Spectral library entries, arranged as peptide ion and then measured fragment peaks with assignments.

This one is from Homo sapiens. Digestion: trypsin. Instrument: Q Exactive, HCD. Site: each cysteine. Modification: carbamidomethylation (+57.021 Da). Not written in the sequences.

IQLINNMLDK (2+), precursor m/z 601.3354
- 110.072 23.5
- 120.081 27.5
- 126.128 14.8
- 127.125 11.5
- 128.137 14.2
- 129.102 15.9 y1-18
- 129.132 10.6
- 130.135 12.4
- 130.143 8.8
- 131.118 53.6
- 136.076 23.8
- 147.113 15.7 y1
- 173.092 8.7
- 175.119 27.2
- 199.180 9.1
- 201.087 15.1
- 201.123 20.6 int. LD-28
- 208.097 10.5
- 214.155 12.1 a2
- 225.123 32.5 b2-17
- 229.095 10.7 int. NN
- 229.119 11.5 int. LD
- 230.170 21.8
- 242.150 100.0 b2
- 248.181 21.1
- 262.140 16.2 y2
- 355.234 18.0 b3
- 360.132 12.5 int. NNM
- 375.224 11.8 y3
- 376.276 19.1
- 403.722 17.4
- 480.314 10.1
- 506.261 9.2 y4
- 535.787 18.1 y9-18^2
- 572.399 12.3
- 586.302 9.6
- 734.349 30.7 y6
- 847.435 29.6 y7
- 960.519 55.1 y8
- 1071.548 10.0 y9-17
Chance of being right: 99%

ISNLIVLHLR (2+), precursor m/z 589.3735
- 110.072 19.0 imm. H
- 120.081 65.5
- 129.102 100.0
- 130.086 19.9
- 130.141 11.7
- 136.076 19.8
- 145.097 10.6
- 147.113 40.3
- 173.092 10.2
- 173.128 16.6 a2
- 175.119 25.2 y1
- 200.139 9.5
- 201.123 11.4 b2
- 202.082 8.4
- 209.092 19.9
- 221.128 8.6
- 226.118 34.8
- 228.134 9.0
- 230.170 8.4
- 244.129 16.3
- 249.123 33.5
- 260.197 17.5
- 277.118 18.9
- 297.155 10.0 b3-18
- 300.155 9.0
- 315.166 24.3 b3
- 334.139 13.7
- 359.156 17.0
- 373.280 9.9
- 425.263 8.5 y3
- 447.224 14.7
- 488.308 9.4
- 538.348 12.9 y4
- 546.326 8.6
- 562.250 12.2
- 637.414 31.4 y5
- 672.433 9.7
- 750.499 23.2 y6
- 819.502 13.0
- 934.525 19.1
Chance of being right: 99%